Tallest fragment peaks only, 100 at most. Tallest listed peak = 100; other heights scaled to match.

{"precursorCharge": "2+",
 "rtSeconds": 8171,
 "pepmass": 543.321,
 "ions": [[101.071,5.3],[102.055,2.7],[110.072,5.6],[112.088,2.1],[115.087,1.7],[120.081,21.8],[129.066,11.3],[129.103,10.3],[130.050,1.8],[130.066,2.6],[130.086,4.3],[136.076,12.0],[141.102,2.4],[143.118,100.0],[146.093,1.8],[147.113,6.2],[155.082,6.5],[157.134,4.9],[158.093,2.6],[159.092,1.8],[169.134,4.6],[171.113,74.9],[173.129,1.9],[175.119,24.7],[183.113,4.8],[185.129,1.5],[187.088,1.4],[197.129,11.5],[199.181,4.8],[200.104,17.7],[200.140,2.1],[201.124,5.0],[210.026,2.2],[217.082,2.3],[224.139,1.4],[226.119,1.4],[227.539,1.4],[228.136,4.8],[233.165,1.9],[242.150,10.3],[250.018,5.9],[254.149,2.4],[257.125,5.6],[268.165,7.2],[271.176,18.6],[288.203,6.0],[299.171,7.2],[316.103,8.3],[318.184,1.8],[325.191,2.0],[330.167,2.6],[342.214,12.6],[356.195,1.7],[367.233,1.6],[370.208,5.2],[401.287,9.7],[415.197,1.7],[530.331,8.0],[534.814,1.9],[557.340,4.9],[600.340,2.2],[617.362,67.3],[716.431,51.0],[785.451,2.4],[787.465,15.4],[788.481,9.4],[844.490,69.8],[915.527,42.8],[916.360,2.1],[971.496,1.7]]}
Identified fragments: 175.119 is y1, 288.203 is y2, 401.287 is y3, 530.331 is y4, 617.362 is y5, 716.431 is y6, 787.465 is y7, 844.490 is y8, 915.527 is y9, 171.113 is b2, 242.150 is b3, 299.171 is b4, 370.208 is b5, 158.093 is y1-NH3, 271.176 is y2-NH3, 600.340 is y5-NH3, 224.139 is b3-H2O, 143.118 is a2, 342.214 is a5, 101.071 is internal AG-CO, 129.066 is internal AG, 157.134 is internal LA-CO, 185.129 is internal LA, 200.104 is internal AGA, 217.082 is internal SE, 228.136 is internal GAV, 330.167 is internal SEL, 102.055 is Imm-E, 112.088 is Imm-R-NH3
Top candidate: GLAGAVSELLR
Match confidence: 99%
Mods: none
Chemical formula: C47H84N14O15
Intensity explained: 76%
Backbone bonds with an ion: 9 of 10
Measured neutral mass: 1084.627 Da

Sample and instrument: The study covers Homo sapiens and Mus musculus. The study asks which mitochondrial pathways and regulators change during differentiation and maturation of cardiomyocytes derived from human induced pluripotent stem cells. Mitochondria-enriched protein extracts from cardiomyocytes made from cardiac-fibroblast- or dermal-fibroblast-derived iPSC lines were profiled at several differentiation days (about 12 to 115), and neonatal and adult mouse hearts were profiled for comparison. Sample details: material: iPSC-derived cardiomyocytes; time: day 39 of differentiation; extract: mitochondria-enriched protein extract. Protease: trypsin. Tandem mass spectra were obtained on Q Exactive.